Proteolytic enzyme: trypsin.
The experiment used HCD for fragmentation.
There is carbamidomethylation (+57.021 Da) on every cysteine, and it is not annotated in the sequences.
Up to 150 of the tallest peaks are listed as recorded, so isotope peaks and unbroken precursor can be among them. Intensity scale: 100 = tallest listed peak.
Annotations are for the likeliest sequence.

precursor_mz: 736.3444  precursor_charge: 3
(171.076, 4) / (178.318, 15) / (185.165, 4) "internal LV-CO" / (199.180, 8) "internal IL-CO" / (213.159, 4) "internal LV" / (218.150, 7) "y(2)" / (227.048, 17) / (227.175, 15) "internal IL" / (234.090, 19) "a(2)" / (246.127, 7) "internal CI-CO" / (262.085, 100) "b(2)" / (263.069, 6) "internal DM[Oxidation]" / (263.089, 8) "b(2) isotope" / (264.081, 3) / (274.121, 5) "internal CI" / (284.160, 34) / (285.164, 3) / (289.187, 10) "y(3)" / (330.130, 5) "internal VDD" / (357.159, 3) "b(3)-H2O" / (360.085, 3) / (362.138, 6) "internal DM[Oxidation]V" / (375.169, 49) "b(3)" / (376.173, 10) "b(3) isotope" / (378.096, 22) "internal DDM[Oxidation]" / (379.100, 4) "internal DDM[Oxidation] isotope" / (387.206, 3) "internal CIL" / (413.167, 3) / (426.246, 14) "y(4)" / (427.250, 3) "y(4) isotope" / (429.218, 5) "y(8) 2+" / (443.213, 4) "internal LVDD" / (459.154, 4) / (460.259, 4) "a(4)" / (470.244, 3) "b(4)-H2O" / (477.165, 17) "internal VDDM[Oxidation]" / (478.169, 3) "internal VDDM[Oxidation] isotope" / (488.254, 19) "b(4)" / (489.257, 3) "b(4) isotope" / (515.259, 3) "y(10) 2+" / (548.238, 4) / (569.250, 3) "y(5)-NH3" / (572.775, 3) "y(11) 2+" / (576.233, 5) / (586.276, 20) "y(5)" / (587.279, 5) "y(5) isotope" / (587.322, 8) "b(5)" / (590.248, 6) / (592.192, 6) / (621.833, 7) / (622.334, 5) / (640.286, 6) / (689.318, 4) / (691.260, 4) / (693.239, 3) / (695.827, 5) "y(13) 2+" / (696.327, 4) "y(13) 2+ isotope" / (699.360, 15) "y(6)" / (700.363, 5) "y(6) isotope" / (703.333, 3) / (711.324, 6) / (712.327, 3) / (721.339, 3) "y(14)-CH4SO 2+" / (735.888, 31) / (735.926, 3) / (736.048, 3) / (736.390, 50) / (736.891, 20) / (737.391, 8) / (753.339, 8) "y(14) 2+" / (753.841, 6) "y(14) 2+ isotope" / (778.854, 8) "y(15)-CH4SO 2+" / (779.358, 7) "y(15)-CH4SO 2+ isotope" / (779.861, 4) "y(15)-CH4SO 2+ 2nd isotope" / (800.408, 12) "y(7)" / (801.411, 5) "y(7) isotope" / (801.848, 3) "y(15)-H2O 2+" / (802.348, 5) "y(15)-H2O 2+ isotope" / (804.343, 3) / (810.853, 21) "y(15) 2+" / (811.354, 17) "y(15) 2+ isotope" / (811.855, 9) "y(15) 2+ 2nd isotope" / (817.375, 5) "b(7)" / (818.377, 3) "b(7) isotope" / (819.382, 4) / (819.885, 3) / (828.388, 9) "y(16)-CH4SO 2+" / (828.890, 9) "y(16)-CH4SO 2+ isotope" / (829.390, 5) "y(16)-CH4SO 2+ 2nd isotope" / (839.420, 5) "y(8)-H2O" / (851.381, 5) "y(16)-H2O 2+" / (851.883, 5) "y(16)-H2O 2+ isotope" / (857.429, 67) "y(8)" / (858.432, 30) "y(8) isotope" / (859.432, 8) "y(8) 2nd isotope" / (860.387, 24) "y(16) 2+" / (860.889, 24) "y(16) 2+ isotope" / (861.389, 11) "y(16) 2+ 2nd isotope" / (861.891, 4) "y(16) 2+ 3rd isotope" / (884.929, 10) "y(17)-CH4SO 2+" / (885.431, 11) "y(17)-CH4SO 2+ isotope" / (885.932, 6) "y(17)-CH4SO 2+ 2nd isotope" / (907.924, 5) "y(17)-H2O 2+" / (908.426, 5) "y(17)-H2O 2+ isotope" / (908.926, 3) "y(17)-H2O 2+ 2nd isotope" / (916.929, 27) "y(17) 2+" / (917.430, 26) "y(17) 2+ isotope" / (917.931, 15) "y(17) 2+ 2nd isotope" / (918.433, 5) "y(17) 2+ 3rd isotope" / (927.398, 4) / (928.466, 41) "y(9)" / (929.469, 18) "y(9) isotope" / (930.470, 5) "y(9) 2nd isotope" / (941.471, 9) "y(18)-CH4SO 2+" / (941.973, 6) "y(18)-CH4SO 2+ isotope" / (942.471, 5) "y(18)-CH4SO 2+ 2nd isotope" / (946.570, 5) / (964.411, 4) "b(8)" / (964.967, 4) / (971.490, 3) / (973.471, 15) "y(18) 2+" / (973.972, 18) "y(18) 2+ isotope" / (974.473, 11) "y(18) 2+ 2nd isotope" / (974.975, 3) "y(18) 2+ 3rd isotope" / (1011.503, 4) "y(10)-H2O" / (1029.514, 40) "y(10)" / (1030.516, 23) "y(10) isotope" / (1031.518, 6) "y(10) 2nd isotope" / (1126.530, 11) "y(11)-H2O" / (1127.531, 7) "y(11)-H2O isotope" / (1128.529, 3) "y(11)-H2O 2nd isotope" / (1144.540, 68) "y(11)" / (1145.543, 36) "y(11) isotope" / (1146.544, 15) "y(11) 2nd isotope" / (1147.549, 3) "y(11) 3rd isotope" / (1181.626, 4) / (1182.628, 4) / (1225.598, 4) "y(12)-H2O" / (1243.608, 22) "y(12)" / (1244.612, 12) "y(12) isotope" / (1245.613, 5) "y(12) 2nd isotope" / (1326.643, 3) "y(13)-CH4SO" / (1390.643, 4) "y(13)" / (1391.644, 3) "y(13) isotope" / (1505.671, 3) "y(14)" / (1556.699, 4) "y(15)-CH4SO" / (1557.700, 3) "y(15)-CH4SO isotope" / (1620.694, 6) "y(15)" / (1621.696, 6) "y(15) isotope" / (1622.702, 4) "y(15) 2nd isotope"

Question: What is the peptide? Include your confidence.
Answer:
- TCILVDDM[Oxidation]VDTAGTLCHAAK (0.99)

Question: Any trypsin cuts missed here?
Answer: No, none.

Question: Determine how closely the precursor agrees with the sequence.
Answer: Computed m/z 736.3429, giving +2.1 ppm error.